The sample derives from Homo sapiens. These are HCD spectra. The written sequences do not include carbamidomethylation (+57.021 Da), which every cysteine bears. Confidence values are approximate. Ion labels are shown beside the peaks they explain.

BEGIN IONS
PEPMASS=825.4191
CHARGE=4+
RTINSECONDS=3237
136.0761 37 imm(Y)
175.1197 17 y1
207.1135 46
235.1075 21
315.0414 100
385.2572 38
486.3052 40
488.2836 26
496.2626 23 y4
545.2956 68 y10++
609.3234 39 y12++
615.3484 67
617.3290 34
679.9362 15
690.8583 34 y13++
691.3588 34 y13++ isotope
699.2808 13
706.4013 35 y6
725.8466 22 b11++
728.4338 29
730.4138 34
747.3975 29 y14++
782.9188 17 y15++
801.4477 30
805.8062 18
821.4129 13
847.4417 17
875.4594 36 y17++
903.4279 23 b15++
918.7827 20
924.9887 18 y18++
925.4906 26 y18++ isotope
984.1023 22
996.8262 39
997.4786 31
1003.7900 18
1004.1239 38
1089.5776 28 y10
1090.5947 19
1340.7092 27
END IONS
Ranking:
  (+42.01)-HPPFLHARCYEVGQALYGAPSQAPLPHSR, probability 0.90
Modifications: acetylation on the N-terminus | Formula: C149H220N44O40S | Observed mass: 3297.647 Da | Residues the ladder does not order: H1-E11, G13-Q14, G18-A19, P20-A23, P24-L25, P26-S28